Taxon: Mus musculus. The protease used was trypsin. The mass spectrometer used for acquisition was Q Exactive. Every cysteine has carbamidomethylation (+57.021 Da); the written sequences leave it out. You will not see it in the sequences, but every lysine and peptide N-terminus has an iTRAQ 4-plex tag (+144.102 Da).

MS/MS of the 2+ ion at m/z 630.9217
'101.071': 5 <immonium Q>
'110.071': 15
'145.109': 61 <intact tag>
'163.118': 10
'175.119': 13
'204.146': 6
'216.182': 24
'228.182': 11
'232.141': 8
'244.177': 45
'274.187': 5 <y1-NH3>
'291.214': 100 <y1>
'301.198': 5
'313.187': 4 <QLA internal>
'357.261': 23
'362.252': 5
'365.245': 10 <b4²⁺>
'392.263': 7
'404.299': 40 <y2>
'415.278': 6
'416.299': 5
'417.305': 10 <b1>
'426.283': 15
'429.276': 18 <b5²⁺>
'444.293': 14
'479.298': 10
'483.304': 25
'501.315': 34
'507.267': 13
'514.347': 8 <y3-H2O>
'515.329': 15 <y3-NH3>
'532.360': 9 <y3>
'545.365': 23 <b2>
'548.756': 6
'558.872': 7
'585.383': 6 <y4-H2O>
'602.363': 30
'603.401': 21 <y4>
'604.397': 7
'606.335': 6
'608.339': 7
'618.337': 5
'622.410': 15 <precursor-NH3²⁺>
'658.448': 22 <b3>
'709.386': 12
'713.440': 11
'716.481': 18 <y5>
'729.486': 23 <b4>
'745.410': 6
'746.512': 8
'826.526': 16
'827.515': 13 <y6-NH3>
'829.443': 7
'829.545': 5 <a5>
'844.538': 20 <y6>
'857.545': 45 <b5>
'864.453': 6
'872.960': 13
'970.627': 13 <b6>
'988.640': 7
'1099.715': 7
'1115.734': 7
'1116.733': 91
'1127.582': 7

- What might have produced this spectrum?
  1. KQLAQIK	firm

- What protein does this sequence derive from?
  Transitional endoplasmic reticulum ATPase (Vcp, Q01853), residues 211 to 217.

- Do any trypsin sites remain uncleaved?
  The enzyme failed to cut after K1, giving a count of 1.

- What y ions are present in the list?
  y1, y2, y3, y4, y5 and y6.